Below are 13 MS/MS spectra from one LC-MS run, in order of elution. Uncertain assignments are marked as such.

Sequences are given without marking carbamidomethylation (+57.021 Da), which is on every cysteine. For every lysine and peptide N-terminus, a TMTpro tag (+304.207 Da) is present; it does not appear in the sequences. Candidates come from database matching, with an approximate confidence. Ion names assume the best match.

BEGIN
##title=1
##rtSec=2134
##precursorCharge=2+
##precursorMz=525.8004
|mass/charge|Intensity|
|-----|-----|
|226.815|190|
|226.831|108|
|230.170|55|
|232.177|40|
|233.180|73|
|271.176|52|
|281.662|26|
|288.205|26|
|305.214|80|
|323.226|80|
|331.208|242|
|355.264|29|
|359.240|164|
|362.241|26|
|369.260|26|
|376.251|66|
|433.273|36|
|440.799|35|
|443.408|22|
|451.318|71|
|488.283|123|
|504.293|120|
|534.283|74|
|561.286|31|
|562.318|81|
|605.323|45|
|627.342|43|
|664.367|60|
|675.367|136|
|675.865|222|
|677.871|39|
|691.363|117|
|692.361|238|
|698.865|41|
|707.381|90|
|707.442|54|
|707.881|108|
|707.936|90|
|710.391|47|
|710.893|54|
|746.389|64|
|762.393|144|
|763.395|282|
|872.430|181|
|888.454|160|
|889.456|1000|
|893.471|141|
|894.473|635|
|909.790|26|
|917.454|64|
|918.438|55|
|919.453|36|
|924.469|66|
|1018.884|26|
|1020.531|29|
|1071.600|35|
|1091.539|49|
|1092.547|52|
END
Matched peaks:
288.21 y2+
359.24 y3+
488.28 y4+
362.24 b1+
433.27 b2+
562.32 b3+
691.36 b4+
762.39 b5+
271.18 y2-NH3+
305.21 cleaved tag
692.36 b4+ isotope
763.40 b5+ isotope
Peptide: GAEEALR picked at isotope +1 - 45% or anything else - 55%

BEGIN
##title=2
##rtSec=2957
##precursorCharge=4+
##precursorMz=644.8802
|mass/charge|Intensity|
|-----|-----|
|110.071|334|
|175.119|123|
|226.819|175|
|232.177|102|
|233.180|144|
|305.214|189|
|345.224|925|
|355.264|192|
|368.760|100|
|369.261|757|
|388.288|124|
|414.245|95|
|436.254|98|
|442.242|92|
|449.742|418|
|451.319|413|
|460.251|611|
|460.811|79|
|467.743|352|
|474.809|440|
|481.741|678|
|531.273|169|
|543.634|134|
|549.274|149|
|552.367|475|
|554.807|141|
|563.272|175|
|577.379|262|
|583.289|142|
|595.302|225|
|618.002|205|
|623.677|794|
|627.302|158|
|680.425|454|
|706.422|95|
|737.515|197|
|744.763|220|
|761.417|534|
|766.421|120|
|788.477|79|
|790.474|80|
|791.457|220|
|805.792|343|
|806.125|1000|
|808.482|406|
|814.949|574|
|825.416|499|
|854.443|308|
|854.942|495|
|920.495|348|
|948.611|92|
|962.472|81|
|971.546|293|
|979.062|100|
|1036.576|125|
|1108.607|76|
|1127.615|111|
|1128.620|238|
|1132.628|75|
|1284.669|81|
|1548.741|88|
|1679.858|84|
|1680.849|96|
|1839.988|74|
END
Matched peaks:
175.12 y1+
345.22 y3+
460.25 y4+
766.42 y11++
814.95 y12++
543.63 y12+++
1839.99 y14+
920.50 y14++
737.52 b1+
369.26 b1++
948.61 b3+
474.81 b3++
706.42 b11+++
744.76 b12+++
442.24 y4-H2O+
305.21 cleaved tag
Peptide: KPNPPIKNEADN(deam)GLR - 70% or anything else - 30%

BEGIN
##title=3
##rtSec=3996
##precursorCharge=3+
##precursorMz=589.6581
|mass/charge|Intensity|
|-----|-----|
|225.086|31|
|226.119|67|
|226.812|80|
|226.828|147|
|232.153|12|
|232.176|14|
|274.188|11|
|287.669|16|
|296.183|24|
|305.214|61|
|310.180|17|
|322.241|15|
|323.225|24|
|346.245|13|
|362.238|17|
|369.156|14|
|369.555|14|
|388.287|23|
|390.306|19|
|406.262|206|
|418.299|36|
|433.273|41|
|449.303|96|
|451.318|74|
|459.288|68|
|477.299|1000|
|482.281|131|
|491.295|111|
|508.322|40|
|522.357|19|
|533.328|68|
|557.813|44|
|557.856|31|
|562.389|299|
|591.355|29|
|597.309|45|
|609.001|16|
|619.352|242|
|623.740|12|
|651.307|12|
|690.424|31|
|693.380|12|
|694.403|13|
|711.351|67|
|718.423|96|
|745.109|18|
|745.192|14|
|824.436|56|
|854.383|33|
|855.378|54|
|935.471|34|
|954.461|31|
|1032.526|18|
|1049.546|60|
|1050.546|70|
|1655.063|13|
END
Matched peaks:
482.28 y4+
597.31 y5+
711.35 y6+
824.44 y7+
1049.55 y9+
491.30 b1+
619.35 b2+
718.42 b3+
935.47 y8-NH3+
1032.53 y9-NH3+
591.36 a2+
690.42 a3+
305.21 cleaved tag
1050.55 y9+ isotope
Peptide: WQVPQLNN(deam)GIHR - 99%
Mods: deamidation on N8; Theoretical neutral mass: 1765.9548 Da

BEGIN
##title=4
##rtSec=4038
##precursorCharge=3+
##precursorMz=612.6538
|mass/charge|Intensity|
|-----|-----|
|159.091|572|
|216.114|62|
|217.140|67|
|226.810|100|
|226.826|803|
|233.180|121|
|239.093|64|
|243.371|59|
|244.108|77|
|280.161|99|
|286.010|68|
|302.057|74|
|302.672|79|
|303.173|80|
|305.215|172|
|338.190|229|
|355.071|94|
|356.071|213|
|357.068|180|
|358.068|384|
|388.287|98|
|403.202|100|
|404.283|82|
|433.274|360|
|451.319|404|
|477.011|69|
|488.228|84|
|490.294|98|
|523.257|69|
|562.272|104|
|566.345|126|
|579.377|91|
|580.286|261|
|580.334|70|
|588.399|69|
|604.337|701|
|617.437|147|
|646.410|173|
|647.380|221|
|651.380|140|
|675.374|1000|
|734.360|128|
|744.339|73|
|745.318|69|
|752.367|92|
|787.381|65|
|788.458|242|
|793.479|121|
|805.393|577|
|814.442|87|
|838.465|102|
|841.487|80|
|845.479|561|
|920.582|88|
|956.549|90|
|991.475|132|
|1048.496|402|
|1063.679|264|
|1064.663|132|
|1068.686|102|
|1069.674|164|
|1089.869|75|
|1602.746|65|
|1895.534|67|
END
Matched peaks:
523.26 y5+
580.29 y6+
734.36 y8+
805.39 y9+
403.20 y9++
991.48 y10+
1048.50 y11+
433.27 b1+
490.29 b2+
604.34 b3+
675.37 b4+
788.46 b5+
845.48 b6+
562.27 y6-H2O+
787.38 y9-H2O+
647.38 a4+
216.11 int(GW-CO)
244.11 int(GW)
159.09 Imm-W
305.22 cleaved tag
Peptide: QGNALGWAT(-h2o)AGGSGFR - 85% or anything else - 15%
Mods: dehydration on T9; Theoretical neutral mass: 1834.9399 Da

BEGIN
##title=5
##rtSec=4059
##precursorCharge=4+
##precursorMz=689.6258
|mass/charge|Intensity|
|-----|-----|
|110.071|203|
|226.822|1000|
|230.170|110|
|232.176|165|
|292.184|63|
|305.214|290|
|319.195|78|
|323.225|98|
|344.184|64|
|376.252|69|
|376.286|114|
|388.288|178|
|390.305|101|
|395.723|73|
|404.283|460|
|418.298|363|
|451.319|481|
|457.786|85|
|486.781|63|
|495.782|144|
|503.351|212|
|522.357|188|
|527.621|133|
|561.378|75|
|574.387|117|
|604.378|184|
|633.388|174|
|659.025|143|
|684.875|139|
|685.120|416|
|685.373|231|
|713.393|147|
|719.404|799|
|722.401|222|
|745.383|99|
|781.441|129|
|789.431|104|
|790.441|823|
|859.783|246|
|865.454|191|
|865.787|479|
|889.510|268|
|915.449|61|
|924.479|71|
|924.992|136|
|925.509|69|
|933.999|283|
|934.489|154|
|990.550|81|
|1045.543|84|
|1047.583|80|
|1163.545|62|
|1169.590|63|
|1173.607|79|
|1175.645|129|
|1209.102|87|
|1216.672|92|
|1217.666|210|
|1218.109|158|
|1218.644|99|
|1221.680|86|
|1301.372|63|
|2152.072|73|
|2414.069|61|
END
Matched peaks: no assignments
Peptide: no confident match

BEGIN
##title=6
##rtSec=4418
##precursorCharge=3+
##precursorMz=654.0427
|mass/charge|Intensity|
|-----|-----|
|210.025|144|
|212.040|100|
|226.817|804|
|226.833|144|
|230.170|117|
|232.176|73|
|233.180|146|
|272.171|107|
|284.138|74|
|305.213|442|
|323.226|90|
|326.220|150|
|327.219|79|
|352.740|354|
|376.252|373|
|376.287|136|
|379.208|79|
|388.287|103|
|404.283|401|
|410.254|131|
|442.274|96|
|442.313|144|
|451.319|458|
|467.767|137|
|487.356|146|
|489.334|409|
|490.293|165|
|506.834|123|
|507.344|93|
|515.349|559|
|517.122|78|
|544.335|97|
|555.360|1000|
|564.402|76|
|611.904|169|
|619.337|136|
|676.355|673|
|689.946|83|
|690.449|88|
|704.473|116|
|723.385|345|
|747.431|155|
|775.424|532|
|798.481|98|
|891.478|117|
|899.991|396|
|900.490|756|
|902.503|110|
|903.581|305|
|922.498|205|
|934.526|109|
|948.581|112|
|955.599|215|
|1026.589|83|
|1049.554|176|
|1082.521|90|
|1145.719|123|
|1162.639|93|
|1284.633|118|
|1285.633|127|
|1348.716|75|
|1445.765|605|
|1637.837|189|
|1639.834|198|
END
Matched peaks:
272.17 y2+
704.47 y3+
352.74 y3++
410.25 y4++
934.53 y5+
467.77 y5++
1049.55 y6+
1162.64 y7+
1348.72 y8+
1445.77 y9+
723.39 y9++
515.35 b2+
798.48 b4+
1026.59 b6+
487.36 a2+
305.21 cleaved tag
Peptide: PLPWIDDDKPR - 99%
Mods: only the fixed ones; Theoretical neutral mass: 1959.1075 Da

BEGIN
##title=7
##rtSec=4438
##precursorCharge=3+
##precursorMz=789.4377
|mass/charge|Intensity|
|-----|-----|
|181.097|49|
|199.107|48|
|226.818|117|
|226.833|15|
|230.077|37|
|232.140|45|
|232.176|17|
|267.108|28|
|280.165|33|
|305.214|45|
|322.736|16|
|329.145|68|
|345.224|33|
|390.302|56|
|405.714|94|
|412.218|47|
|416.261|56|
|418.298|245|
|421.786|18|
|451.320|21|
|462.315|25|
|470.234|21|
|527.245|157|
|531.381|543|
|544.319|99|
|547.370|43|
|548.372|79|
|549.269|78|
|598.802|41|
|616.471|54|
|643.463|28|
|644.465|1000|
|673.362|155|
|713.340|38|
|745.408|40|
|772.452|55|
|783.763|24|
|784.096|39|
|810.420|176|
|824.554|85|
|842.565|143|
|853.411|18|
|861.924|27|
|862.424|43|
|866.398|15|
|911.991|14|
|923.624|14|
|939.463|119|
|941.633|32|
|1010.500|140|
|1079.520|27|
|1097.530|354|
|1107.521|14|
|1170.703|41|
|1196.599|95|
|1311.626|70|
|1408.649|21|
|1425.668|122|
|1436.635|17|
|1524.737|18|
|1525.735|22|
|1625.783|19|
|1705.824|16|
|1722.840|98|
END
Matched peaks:
232.14 y2+
345.22 y3+
416.26 y4+
544.32 y5+
673.36 y6+
810.42 y7+
405.71 y7++
939.46 y8+
470.23 y8++
1010.50 y9+
1097.53 y10+
549.27 y10++
1196.60 y11+
598.80 y11++
1311.63 y12+
1425.67 y13+
713.34 y13++
1524.74 y14+
1625.78 y15+
1722.84 y16+
861.92 y16++
418.30 b1+
531.38 b2+
644.47 b3+
842.57 b5+
941.63 b6+
1170.70 b8+
911.99 b14++
1079.52 y10-H2O+
1408.65 y13-NH3+
1705.82 y16-NH3+
853.41 y16-NH3++
824.55 b5-H2O+
923.62 b6-H2O+
390.30 a1+
616.47 a3+
783.76 precursor-NH3+++
181.10 int(PT-H2O)
199.11 int(PT)
230.08 int(ND)
267.11 int(EH)
329.15 int(VND)
412.22 int(PTVN)
527.25 int(PTVND)
305.21 cleaved tag
784.10 precursor-NH3+++ isotope
862.42 y16++ isotope
1525.74 y14+ isotope
Peptide: ILIPTVNDVSAEHEQALGR - 99%
Mods: only the fixed ones; Theoretical neutral mass: 2365.2926 Da; Specificity: one end was not made by the enzyme

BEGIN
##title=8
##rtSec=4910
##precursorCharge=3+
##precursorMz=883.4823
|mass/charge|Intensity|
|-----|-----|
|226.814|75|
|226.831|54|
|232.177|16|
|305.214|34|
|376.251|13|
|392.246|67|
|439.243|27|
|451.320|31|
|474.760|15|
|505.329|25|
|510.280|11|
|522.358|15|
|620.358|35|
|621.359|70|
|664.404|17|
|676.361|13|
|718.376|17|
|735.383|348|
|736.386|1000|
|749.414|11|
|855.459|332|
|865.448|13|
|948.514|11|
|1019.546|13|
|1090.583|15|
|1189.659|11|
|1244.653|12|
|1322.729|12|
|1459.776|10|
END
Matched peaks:
451.32 y1+
1322.73 y9+
1459.78 y10+
376.25 b1+
749.41 b4+
948.51 b7+
1019.55 b8+
1090.58 b9+
1189.66 b10+
305.21 cleaved tag
Peptide: AMIEAGAAAVHFED(-h2o)QLASVK - 15% or AMIEAGAAAVHFEDQLAS(-h2o)VK - 10% or AMIEAGAAAVHFE(-h2o)DQLASVK - 5% or anything else - 70%
The fragments leave the site open.

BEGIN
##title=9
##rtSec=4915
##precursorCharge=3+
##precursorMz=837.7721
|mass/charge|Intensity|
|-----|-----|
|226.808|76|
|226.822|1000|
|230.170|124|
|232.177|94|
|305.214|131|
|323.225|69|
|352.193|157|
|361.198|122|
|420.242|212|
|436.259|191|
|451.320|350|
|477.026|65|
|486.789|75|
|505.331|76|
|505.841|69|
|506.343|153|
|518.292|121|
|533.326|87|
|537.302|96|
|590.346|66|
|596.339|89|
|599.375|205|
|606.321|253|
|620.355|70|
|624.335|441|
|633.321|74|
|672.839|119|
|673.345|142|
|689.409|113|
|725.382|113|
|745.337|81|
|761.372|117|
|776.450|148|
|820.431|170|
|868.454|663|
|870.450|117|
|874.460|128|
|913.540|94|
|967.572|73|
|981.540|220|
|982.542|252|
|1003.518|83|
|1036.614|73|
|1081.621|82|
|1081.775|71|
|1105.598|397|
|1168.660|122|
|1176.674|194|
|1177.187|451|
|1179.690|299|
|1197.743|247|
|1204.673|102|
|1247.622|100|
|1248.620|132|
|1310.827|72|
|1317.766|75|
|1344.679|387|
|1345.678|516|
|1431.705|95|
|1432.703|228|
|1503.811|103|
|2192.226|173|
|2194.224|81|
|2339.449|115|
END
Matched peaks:
518.29 y4+
633.32 y5+
761.37 y6+
874.46 y7+
1247.62 y11+
1344.68 y12+
672.84 y12++
1431.71 y13+
436.26 b1+
537.30 b2+
624.34 b3+
868.45 b5+
981.54 b6+
606.32 b3-H2O+
596.34 a3+
305.21 cleaved tag
673.35 y12++ isotope
982.54 b6+ isotope
1248.62 y11+ isotope
1345.68 y12+ isotope
Peptide: MTSPFLVSPGSTQIQN(deam)TIER - 98%
Mods: deamidation on N16; Theoretical neutral mass: 2510.3011 Da

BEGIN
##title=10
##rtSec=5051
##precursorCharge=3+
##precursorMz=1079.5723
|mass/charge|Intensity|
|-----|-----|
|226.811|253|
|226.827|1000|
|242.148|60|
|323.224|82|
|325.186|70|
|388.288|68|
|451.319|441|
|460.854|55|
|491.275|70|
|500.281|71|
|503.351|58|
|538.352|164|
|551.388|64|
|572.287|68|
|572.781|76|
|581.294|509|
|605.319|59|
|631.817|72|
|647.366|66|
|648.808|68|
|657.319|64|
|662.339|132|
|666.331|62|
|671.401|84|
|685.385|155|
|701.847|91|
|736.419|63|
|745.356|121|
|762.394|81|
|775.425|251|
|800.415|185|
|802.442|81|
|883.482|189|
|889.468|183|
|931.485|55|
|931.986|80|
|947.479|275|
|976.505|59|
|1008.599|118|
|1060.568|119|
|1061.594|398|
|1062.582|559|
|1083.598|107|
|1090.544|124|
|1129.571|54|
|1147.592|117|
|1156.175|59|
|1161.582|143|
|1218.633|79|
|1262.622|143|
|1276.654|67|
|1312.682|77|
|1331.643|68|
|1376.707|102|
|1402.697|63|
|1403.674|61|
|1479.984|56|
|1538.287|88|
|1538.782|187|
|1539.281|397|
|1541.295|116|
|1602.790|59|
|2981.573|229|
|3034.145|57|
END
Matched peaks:
451.32 y1+
538.35 y2+
931.49 y5+
491.28 b2+
605.32 b3+
662.34 b4+
775.43 b5+
889.47 b6+
976.51 b7+
1090.54 b8+
1161.58 b9+
1262.62 b10+
1331.64 b11-H2O+
1402.70 b12-H2O+
1403.67 b12-NH3+
1602.79 b14-H2O+
Peptide: DANGINSNATSASLQLTQTLFDMSK picked at isotope +1 - 85% or anything else - 15%
Mods: only the fixed ones; Theoretical neutral mass: 3234.6688 Da

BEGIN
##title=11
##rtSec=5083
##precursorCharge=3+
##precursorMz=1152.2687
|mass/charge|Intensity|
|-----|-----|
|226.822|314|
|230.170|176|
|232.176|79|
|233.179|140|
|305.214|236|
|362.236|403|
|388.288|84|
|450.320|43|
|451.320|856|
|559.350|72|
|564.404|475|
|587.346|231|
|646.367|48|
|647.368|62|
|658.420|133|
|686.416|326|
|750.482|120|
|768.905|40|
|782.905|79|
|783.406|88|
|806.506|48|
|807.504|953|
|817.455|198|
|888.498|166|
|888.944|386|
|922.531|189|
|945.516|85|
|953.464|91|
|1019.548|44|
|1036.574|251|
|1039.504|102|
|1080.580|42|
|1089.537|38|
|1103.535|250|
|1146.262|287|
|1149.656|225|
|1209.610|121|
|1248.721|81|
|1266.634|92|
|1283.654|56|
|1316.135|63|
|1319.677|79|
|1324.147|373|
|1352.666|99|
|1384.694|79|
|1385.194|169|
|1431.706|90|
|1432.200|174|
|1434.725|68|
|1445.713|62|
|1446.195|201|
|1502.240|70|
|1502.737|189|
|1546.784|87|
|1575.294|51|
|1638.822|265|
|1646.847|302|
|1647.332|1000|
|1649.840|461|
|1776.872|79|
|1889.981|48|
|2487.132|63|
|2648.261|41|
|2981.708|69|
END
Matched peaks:
451.32 y1+
564.40 y2+
750.48 y3+
807.50 y4+
922.53 y5+
1036.57 y6+
1149.66 y7+
1248.72 y8+
1889.98 y14+
1080.58 y16++
1283.65 y19++
1384.69 y21++
1546.78 y24++
362.24 b1+
587.35 b3+
686.42 b4+
817.46 b5+
888.50 b6+
945.52 b7+
782.91 b11++
1776.87 b13+
888.94 b13++
953.46 b14++
1039.50 b16++
1103.54 b17++
1209.61 b19++
1266.63 b20++
1324.15 b21++
1352.67 b22++
1502.24 b24++
1019.55 y6-NH3+
559.35 a3+
658.42 a4+
1146.26 precursor-NH3+++
305.21 cleaved tag
783.41 b11++ isotope
1385.19 y21++ isotope
1502.74 b24++ isotope
Peptide: GPQVMAGYWNRPDETAQVLNDGWLK picked at isotope +1 - 99%
Mods: only the fixed ones; Theoretical neutral mass: 3452.7796 Da

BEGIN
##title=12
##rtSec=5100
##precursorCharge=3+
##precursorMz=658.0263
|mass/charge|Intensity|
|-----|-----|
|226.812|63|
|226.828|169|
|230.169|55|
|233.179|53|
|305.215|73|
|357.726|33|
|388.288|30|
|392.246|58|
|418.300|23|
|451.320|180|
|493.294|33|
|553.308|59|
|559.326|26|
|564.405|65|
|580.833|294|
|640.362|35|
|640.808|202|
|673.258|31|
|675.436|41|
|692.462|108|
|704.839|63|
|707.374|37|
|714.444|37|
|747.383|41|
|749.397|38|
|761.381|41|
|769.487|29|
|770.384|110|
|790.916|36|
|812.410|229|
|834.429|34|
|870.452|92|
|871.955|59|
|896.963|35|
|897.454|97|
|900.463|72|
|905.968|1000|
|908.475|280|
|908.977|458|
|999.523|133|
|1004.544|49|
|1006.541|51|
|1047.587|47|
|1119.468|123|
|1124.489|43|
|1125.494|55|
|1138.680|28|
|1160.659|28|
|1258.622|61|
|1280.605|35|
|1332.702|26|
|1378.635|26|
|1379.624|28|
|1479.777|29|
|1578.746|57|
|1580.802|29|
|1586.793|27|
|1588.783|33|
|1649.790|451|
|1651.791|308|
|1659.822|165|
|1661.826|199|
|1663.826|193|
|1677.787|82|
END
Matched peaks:
451.32 y1+
564.41 y2+
692.46 y3+
1160.66 y7+
580.83 y7++
1332.70 y9+
1479.78 y10+
790.92 y11++
392.25 b1+
493.29 b2+
640.36 b3+
812.41 b5+
1280.61 b9+
675.44 y3-NH3+
305.22 cleaved tag
Peptide: STFGDLFADQLK with a sodium ion in place of a proton (+21.982 Da) (unlocalised) - 90%

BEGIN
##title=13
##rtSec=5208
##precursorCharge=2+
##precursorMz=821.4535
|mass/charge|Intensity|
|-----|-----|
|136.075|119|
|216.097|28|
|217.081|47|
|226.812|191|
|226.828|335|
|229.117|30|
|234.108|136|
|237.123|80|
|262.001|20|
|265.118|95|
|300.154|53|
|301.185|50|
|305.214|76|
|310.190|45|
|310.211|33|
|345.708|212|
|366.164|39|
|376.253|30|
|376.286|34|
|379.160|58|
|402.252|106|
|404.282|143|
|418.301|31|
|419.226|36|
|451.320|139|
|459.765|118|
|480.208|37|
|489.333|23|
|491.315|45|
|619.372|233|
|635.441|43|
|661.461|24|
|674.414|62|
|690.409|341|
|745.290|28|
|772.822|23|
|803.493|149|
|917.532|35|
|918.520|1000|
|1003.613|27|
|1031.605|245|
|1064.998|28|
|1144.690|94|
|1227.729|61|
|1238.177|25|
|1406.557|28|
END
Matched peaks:
234.11 y2+
404.28 b1+
491.32 b2+
619.37 b3+
690.41 b4+
803.49 b5+
918.52 b6+
1031.61 b7+
1144.69 b8+
216.10 y2-H2O+
217.08 y2-NH3+
379.16 y3-H2O+
480.21 y4-H2O+
1227.73 b9-H2O+
376.29 a1+
1003.61 a7+
229.12 int(LD)
237.12 int(TY-CO)
265.12 int(TY)
300.15 int(ALD)
366.16 int(TYT)
136.08 Imm-Y
305.21 cleaved tag
Peptide: VSQALDILTYTN - 99%
Mods: only the fixed ones; Theoretical neutral mass: 1640.8946 Da; Specificity: one end was not made by the enzyme

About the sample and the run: The enzyme used for digestion was trypsin. Which instrument? Orbitrap Fusion Lumos.